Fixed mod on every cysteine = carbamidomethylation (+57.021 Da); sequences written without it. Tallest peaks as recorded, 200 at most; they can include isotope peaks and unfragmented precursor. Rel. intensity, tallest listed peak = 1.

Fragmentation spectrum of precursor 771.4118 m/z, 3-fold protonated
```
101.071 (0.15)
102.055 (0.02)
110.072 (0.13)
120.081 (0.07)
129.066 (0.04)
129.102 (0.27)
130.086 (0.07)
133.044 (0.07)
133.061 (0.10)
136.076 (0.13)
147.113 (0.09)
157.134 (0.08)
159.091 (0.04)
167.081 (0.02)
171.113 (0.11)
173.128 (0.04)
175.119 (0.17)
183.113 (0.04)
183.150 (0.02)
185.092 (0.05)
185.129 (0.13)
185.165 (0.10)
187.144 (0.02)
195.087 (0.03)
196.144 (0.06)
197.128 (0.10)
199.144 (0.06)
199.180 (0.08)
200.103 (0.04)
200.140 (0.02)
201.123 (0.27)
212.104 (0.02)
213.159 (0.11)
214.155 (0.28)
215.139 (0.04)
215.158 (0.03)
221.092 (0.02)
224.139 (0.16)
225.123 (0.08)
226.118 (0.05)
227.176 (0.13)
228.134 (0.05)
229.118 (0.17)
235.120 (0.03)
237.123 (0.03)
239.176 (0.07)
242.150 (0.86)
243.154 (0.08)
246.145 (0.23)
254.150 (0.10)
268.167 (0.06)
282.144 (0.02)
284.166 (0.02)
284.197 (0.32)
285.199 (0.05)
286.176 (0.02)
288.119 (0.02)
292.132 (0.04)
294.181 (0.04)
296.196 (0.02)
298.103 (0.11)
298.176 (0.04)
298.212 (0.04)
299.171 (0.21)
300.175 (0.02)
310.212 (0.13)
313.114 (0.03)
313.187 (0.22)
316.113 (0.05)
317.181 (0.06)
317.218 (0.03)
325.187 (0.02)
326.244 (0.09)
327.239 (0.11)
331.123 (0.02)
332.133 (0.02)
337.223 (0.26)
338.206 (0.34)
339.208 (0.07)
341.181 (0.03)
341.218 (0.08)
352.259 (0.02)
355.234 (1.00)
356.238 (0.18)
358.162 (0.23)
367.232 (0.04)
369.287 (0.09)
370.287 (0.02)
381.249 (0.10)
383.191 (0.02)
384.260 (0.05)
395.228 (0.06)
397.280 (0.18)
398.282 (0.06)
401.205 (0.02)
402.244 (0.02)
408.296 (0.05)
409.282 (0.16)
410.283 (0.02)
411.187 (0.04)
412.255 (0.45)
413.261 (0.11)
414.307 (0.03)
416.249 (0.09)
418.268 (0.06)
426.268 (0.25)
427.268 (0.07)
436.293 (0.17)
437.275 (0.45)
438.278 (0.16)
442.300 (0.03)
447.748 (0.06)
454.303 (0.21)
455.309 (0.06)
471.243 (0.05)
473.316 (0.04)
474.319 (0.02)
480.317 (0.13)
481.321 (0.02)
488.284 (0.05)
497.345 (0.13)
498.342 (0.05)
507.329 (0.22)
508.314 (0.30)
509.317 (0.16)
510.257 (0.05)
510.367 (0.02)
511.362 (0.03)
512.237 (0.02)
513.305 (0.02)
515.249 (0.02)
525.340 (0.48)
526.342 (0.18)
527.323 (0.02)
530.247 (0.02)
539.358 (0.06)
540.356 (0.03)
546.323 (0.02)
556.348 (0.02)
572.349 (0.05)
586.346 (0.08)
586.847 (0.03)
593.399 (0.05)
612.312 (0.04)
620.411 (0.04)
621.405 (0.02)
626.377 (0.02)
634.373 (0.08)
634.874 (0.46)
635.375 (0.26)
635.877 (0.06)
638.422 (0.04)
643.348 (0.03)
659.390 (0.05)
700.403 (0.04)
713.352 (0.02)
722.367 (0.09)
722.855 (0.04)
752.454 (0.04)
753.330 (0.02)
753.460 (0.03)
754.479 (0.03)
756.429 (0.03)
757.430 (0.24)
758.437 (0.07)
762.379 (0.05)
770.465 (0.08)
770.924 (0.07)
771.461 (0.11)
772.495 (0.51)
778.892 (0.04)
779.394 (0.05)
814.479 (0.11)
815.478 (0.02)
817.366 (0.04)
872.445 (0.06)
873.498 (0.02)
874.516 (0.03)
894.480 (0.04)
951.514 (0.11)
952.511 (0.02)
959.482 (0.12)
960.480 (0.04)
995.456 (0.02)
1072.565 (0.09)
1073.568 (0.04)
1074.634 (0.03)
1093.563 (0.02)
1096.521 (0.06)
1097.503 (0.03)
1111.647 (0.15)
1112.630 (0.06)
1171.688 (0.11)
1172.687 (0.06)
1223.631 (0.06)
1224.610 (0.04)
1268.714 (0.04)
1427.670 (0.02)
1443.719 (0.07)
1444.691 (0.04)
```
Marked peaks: [(175.12, "y1+ +R"), (402.24, "y3+ +NL"), (572.35, "y5+ +GL"), (700.40, "y6+ +Q"), (757.43, "y7+ +G"), (894.48, "y8+ +H"), (447.75, "y8++"), (951.51, "y9+ +G"), (1223.63, "y12+ +GSQ"), (612.31, "y12++"), (1443.72, "y14+ +GY"), (722.37, "y14++"), (778.89, "y15++ +I"), (643.35, "b6+"), (756.43, "b7+ +L"), (713.35, "y14-H2O++"), (226.12, "b2-NH3+"), (1072.57, "b10-NH3+"), (101.07, "immonium Q"), (110.07, "immonium H"), (136.08, "immonium Y"), (758.44, "y7+ iso1"), (779.39, "y15++ iso1"), (952.51, "y9+ iso1"), (1073.57, "b10-NH3+ iso1")]
Leading candidate: KNDTLALIGYGSQGHGQGLNLR (0.85)
Mods: none; Formula: C99H162N32O32; Monoisotopic mass: 2311.2033 Da; Precursor mass error: +4.4 ppm; Share of listed intensity explained: 10%; Backbone bonds with an ion: 11 of 21; Protein match: Ketol-acid reductoisomerase, mitochondrial (ilv-2, P38674); Location: 82-103; Species: Neurospora crassa; Measured neutral mass: 2311.214 Da; Specificity: one end was not made by the enzyme; Residues the ladder does not order: K1-A6, G9-Y10, G11-Q13, G18-L19, N20-L21

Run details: The sample was obtained from Neurospora crassa. Sample conditions: strain: FGSC 2489; genotype: wild type; medium: Vogel's salts, pre-grown on 2% sucrose; treatment: glucomannodextrins; dose: 2 mM; time: 2 minute. For digestion, trypsin was used. Which instrument? Q Exactive.